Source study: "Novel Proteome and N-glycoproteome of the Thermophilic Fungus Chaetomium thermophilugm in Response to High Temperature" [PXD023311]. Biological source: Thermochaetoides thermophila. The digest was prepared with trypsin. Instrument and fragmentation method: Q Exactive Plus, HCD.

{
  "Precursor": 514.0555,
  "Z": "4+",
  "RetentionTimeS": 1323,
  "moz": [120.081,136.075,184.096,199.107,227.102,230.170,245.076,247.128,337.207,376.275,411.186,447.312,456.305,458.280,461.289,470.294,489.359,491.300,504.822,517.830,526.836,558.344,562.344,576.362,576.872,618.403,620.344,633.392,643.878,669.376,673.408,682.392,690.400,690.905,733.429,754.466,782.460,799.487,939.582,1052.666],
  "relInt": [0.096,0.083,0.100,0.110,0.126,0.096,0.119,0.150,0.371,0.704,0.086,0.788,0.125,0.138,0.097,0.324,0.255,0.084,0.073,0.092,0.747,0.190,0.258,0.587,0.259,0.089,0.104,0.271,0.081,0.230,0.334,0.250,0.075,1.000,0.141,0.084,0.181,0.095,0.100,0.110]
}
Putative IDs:
- (tmt)-RPIELTLVNDPEAK(tmt) [0.99]
Calculated monoisotopic mass: 2052.1985 Da | Mass error: -2.7 ppm | Intensity explained: 62% | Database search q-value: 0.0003 | Taxon: Chaetomium thermophilum | Observed mass: 2052.193 Da | Residues the ladder does not order: R1-T6, V8-N9, P11-E12
Fragment matches: 199.107 (int PE-CO) | 227.102 (int PE) | 230.170 (intact tag) | 337.207 (y(4)^2+) | 376.275 (y(1)) | 447.312 (y(2)) | 461.289 (b(6)-H2O^2+) | 470.294 (b(6)^2+) | 517.830 (b(7)-H2O^2+) | 526.836 (b(7)^2+) | 558.344 (y(3)-H2O) | 633.392 (b(9)^2+) | 673.408 (y(4)) | 682.392 (b(10)-NH3^2+) | 690.905 (b(10)^2+) | 939.582 (b(6)) | 1052.666 (b(7))